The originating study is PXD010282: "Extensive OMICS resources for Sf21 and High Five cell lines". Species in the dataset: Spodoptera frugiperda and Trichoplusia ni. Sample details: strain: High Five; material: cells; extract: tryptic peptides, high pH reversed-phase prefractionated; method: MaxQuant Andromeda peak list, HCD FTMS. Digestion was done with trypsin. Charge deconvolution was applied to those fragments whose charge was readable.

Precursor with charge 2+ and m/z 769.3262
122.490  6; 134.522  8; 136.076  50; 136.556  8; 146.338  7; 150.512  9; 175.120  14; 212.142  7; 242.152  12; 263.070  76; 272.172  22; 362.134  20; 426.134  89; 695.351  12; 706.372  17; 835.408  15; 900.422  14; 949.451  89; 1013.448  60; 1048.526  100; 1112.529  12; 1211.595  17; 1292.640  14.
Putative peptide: M[+15.9949]DYVNEGM[+15.9949]FFPR
Estimated confidence: 90%
Next best: none found
Formula: C68H96N16O21S2; Error: +0.1 ppm; Matched intensity: 86%; Backbone bonds with an ion: 5 of 11; From protein: Motile sperm domain-containing protein 2-like (LOC113508904, A0A7E5X5J5); Stretches of unproven order: M1-D2, N5-F10
Labelled peaks: 136.08 Imm-Y, 175.12 y(1)+, 263.07 b(2)+, 272.17 y(2)+, 362.13 b(3)-CH4SO+, 426.13 b(3)+, 706.37 y(6)-CH4SO+, 835.41 y(7)-CH4SO+, 949.45 y(8)-CH4SO+, 1013.45 y(8)+, 1048.53 y(9)-CH4SO+, 1112.53 y(9)+, 1211.60 y(10)-CH4SO+